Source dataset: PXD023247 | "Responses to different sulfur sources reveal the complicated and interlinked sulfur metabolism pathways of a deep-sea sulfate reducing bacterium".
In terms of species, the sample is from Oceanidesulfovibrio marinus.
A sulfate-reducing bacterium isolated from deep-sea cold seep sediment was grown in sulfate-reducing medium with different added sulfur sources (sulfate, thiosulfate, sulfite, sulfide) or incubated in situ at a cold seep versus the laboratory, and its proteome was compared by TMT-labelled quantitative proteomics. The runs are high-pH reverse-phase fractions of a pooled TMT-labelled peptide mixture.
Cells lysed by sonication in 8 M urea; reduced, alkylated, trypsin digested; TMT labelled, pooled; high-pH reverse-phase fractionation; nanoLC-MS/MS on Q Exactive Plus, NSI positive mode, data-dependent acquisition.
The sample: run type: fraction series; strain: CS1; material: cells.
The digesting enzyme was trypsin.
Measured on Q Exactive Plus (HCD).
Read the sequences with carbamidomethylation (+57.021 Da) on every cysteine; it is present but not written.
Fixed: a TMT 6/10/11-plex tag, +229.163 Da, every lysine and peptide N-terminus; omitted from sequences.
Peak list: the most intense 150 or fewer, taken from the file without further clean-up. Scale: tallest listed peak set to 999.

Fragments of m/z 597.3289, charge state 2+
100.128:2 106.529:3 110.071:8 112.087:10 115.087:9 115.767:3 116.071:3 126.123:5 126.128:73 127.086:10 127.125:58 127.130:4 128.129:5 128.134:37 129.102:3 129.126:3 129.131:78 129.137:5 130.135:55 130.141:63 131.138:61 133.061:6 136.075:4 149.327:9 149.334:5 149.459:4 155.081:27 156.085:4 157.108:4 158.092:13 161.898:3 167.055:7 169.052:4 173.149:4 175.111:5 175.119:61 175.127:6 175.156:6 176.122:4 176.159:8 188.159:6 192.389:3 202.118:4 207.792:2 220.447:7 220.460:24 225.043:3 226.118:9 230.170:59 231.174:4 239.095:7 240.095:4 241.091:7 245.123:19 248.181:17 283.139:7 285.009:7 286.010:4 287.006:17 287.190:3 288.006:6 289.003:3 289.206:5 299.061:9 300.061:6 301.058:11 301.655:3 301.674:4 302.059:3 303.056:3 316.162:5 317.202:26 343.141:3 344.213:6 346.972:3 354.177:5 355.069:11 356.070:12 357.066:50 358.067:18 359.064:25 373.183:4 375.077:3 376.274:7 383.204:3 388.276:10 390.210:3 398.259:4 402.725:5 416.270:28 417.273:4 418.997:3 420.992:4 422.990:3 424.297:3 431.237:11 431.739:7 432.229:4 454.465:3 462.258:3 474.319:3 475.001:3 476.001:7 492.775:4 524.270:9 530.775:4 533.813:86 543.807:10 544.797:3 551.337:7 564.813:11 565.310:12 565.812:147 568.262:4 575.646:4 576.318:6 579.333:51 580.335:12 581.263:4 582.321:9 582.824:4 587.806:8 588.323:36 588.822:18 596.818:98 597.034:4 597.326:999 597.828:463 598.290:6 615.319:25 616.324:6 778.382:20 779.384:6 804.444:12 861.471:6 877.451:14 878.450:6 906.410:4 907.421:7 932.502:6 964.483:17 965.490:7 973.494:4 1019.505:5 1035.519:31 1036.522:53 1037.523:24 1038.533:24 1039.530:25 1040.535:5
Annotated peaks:
y1	175.119
y4	390.210
y6	615.319
y7	778.382
y8	877.451
b1	317.202
b2	416.270
b3	579.333
b5	804.444
b6	861.471
b7	932.502
y1-H2O	157.108
y1-NH3	158.092
y2-NH3	245.123
y3-NH3	316.162
y4-NH3	373.183
b2-H2O	398.259
a1	289.206
a2	388.276
a3	551.337
prec-H2O++	588.323
prec++	597.326
PQG internal	283.139
PQGA internal	354.177
immonium R-NH3	112.087
immonium Y	136.075
intact tag	230.170
reporter	126.123
reporter	126.128
reporter	127.125
reporter	127.130
reporter	128.129
reporter	128.134
reporter	129.126
reporter	129.131
reporter	129.137
reporter	130.135
reporter	130.141
reporter	131.138
y1 13C	176.122
intact tag 13C	231.174
b2 13C	417.273
b3 13C	580.335
prec-H2O++ 13C	588.822
prec++ 13C	597.828
y6 13C	616.324
y7 13C	779.384
y8 13C	878.450
Sequence: SVYPQGASR - 99%
PTMs: only the fixed ones; Elemental formula: C49[13C]4H85N14[15N]O16; Calculated monoisotopic mass: 1192.6403 Da; Bonds covered: 7 of 8; Neutral mass: 1192.643 Da